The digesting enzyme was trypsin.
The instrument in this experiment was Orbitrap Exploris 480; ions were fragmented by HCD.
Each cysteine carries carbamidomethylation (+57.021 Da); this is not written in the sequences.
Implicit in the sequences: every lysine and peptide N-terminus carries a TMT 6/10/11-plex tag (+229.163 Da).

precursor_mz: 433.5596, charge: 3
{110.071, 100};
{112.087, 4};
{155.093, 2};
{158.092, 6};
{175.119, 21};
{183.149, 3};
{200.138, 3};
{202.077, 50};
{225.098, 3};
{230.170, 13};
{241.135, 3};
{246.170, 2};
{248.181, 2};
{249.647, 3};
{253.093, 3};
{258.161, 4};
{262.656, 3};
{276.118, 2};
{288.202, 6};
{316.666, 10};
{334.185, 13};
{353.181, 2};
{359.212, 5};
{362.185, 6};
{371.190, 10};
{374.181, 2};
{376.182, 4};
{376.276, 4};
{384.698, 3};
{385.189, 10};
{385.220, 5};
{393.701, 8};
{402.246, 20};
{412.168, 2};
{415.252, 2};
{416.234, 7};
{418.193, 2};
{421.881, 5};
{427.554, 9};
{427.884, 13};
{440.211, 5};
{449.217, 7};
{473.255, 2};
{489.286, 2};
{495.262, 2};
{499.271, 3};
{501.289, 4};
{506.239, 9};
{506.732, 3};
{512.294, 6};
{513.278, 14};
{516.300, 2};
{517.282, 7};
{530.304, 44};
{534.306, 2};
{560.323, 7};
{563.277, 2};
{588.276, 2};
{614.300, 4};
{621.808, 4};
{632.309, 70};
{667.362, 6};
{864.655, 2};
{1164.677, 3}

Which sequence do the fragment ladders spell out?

A neutral mass of 1297.657 Da follows from the precursor at m/z 433.5596 with charge 3+.

The y series is read from the C-terminus and starts from water plus a proton (19.018):
y1 175.119: +156.101 = R
y2 288.202: +113.083 = L/I
y3 402.246: +114.044 = N
y4 530.304: +128.058 = Q
y5 667.362: +137.058 = H
Going from the last y ion to the whole peptide (MH+): 631.30 = a gap (residues unknown)

b ions, from the N-terminus, starting at a proton (1.007):
b1 359.212: +358.205 = E with the terminal +229.16
b2 416.234: +57.022 = G
b3 517.282: +101.048 = T
b4 632.309: +115.027 = D

The peptide that matches is EGTDHQNIR, with a calculated mass of 1297.658 Da. Caveat: nothing in these steps tells L from I.

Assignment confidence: 99%
What each peak is: immonium H (110.07) | immonium R-NH3 (112.09) | y1-NH3 (158.09) | y1 (175.12) | internal DH-CO (225.10) | intact tag (230.17) | internal DH (253.09) | y2 (288.20) | y5(2+) (334.19) | b1 (359.21) | b5-H2O(2+) (376.18) | b5(2+) (385.19) | y3-NH3 (385.22) | y3 (402.25) | b2 (416.23) | p-H2O(3+) (427.55) | p-NH3(3+) (427.88) | b6-H2O(2+) (440.21) | b6(2+) (449.22) | a3 (489.29) | b3-H2O (499.27) | b7(2+) (506.24) | y4-H2O (512.29) | y4-NH3 (513.28) | b3 (517.28) | y4 (530.30) | b4-H2O (614.30) | b4 (632.31) | y5 (667.36)